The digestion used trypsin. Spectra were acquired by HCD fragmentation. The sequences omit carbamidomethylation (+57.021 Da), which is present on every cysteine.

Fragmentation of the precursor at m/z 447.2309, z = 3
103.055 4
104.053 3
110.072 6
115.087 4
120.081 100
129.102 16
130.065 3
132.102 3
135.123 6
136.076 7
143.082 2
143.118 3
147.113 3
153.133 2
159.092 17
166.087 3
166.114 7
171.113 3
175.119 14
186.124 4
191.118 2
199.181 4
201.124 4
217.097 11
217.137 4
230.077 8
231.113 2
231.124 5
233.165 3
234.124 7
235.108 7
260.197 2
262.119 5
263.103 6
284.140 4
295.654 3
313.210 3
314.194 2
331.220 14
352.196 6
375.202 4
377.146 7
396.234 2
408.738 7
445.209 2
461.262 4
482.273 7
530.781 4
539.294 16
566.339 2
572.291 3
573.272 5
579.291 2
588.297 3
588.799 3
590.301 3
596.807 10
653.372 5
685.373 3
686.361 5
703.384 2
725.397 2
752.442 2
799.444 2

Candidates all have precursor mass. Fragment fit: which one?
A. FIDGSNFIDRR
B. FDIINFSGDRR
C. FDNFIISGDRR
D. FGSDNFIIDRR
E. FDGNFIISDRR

C; FDNFIISGDRR.

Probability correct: 0.99
Peak annotations: {"y1": 175.119, "y2": 331.220, "y2²⁺": 166.114, "y5": 590.301, "y5²⁺": 295.654, "y6": 703.384, "y6²⁺": 352.196, "y7²⁺": 408.738, "y8²⁺": 482.273, "y9²⁺": 539.294, "y10²⁺": 596.807, "b2": 263.103, "b3": 377.146, "y2-H2O": 313.210, "y2-NH3": 314.194, "y5-H2O": 572.291, "y5-NH3": 573.272, "y6-H2O": 685.373, "y6-NH3": 686.361, "y7-NH3": 799.444, "y9-NH3²⁺": 530.781, "y10-NH3²⁺": 588.297, "a2": 235.108, "internal IS": 201.124, "internal DN": 230.077, "internal NF-CO": 234.124, "internal NF": 262.119, "internal NFI": 375.202, "immonium F": 120.081, "y10-NH3²⁺ isotope": 588.799}